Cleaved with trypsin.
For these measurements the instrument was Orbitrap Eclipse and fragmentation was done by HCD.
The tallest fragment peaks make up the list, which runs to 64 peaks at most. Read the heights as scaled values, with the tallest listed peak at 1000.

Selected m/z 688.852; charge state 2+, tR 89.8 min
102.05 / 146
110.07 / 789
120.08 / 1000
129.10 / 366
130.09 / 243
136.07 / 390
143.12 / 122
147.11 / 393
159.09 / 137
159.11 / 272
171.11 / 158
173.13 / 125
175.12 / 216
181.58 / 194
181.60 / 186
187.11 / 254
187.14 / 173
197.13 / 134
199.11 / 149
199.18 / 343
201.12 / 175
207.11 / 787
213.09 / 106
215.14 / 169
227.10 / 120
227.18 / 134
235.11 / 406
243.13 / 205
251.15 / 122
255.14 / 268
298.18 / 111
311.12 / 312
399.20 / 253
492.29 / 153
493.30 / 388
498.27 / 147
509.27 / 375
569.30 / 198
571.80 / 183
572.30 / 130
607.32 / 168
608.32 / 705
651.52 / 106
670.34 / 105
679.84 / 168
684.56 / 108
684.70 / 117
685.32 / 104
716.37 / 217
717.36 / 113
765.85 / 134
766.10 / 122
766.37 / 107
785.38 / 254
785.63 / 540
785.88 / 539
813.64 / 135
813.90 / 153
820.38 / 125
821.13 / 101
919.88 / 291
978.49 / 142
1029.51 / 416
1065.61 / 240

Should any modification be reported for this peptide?
No reportable modification.

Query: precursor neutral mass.
The value is 1375.689 Da, the product of (m/z − 1.00728) and 2.

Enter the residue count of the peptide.
Residue count: 13.

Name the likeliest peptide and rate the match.
1. SFIGQQFAVGSHV (firm)

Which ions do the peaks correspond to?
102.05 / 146 ?
110.07 / 789 imm(H)
120.08 / 1000 imm(F)
129.10 / 366 ?
130.09 / 243 ?
136.07 / 390 ?
143.12 / 122 ?
147.11 / 393 ?
159.09 / 137 ?
159.11 / 272 ?
171.11 / 158 ?
173.13 / 125 ?
175.12 / 216 ?
181.58 / 194 ?
181.60 / 186 ?
187.11 / 254 ?
187.14 / 173 ?
197.13 / 134 ?
199.11 / 149 ?
199.18 / 343 ?
201.12 / 175 ?
207.11 / 787 a2
213.09 / 106 ?
215.14 / 169 ?
227.10 / 120 ?
227.18 / 134 ?
235.11 / 406 b2
243.13 / 205 ?
251.15 / 122 ?
255.14 / 268 y2
298.18 / 111 ?
311.12 / 312 ?
399.20 / 253 y4
492.29 / 153 ?
493.30 / 388 ?
498.27 / 147 y5
509.27 / 375 ?
569.30 / 198 y6
571.80 / 183 y11++
572.30 / 130 ?
607.32 / 168 ?
608.32 / 705 ?
651.52 / 106 ?
670.34 / 105 ?
679.84 / 168 prec-H2O++
684.56 / 108 ?
684.70 / 117 ?
685.32 / 104 ?
716.37 / 217 y7
717.36 / 113 ?
765.85 / 134 ?
766.10 / 122 ?
766.37 / 107 ?
785.38 / 254 ?
785.63 / 540 ?
785.88 / 539 ?
813.64 / 135 ?
813.90 / 153 ?
820.38 / 125 ?
821.13 / 101 ?
919.88 / 291 ?
978.49 / 142 b9
1029.51 / 416 y10
1065.61 / 240 ?

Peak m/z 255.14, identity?
m/z 255.14 is due to y2, that is, the last 2 residues (HV), charge 1+.

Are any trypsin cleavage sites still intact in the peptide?
The peptide contains none.